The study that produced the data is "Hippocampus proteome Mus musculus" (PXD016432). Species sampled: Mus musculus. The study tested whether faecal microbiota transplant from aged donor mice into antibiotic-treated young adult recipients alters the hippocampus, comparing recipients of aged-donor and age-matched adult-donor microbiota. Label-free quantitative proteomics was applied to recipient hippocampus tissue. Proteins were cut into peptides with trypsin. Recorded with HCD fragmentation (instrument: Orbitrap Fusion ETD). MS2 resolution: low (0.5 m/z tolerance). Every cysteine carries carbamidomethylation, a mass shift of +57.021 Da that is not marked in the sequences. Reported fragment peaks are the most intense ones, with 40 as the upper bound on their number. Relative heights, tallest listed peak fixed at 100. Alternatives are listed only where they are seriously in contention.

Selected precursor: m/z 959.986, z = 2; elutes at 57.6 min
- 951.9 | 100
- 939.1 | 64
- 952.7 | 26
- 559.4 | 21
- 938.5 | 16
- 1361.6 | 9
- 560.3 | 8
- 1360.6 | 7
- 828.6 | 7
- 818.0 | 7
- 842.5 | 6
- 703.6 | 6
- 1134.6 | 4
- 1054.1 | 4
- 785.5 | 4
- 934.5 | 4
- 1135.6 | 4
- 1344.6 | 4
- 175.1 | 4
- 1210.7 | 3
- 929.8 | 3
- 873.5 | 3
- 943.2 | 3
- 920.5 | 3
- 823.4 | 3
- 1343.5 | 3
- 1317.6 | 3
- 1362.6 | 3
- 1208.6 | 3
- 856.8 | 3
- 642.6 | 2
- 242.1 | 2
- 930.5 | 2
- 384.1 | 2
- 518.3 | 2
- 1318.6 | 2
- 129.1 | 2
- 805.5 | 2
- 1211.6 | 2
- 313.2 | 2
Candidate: [Carbamyl]-LEVERDNFAQDLGTLR, 0.35
Interpreted peaks:
| m/z | ion |
|---|---|
| 951.9 | precursor-NH3++ |
| 559.4 | y5 |
| 560.3 | y5 13C |
| 1360.6 | b11 |
| 703.6 | y12++ |
| 1134.6 | y10 |
| 1135.6 | y10 13C |
| 175.1 | y1 |
| 873.5 | y8 |
| 1343.5 | b11-NH3 |
| 129.1 | a1 |